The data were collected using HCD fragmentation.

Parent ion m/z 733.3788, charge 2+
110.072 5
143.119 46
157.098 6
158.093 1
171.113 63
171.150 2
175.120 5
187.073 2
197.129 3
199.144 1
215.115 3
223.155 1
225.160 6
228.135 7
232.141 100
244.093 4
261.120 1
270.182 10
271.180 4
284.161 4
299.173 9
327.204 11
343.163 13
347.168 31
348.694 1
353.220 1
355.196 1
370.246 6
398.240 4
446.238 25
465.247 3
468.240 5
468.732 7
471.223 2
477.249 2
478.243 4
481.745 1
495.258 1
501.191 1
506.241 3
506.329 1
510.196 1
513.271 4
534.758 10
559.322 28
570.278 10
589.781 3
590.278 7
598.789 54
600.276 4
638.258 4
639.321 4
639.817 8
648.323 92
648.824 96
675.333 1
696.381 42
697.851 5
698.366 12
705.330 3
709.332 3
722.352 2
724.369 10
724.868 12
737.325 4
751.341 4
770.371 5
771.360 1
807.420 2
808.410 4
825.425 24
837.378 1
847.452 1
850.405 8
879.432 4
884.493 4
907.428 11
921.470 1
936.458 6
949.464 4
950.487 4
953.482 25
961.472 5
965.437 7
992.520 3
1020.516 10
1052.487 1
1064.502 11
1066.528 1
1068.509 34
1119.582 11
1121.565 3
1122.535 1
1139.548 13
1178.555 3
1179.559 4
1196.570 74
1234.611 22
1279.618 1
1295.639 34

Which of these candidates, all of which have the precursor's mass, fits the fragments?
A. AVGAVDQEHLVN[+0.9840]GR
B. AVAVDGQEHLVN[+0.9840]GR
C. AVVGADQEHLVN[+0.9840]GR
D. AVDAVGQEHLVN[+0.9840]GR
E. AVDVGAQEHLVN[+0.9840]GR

C fits best.

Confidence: high
Fragment annotation: 110.07 (immonium H), 143.12 (a(2)), 157.10 (internal VG), 158.09 (y(1)-NH3), 171.11 (b(2)), 171.15 (internal VV-CO), 175.12 (y(1)), 187.07 (internal AD), 199.14 (internal VV), 215.12 (y(2)-NH3), 228.14 (internal VGA), 232.14 (y(2)), 244.09 (internal DQ), 270.18 (b(3)), 327.20 (b(4)), 343.16 (internal VGAD), 347.17 (y(3)), 370.25 (a(5)), 398.24 (b(5)), 446.24 (y(4)), 465.25 (internal HLVN[+0.9840]), 468.24 (y(8)-H2O²⁺), 468.73 (y(8)-NH3²⁺), 477.25 (y(8)²⁺), 495.26 (b(6)-H2O), 510.20 (internal DQEH), 513.27 (b(6)), 534.76 (y(9)²⁺), 559.32 (y(5)), 570.28 (y(10)²⁺), 589.78 (y(11)-H2O²⁺), 590.28 (y(11)-NH3²⁺), 598.79 (y(11)²⁺), 639.32 (y(12)-H2O²⁺), 648.32 (y(12)²⁺), 648.82 (y(12)²⁺ isotope), 696.38 (y(6)), 697.85 (y(13)²⁺), 724.37 (parent-H2O²⁺), 724.87 (parent-NH3²⁺), 770.37 (b(8)), 807.42 (y(7)-H2O), 825.43 (y(7)), 879.43 (a(9)), 907.43 (b(9)), 936.46 (y(8)-NH3), 953.48 (y(8)), 992.52 (a(10)), 1020.52 (b(10)), 1068.51 (y(9)), 1119.58 (b(11)), 1139.55 (y(10)), 1178.56 (y(11)-H2O), 1179.56 (y(11)-H2O isotope), 1196.57 (y(11)), 1234.61 (b(12)), 1295.64 (y(12))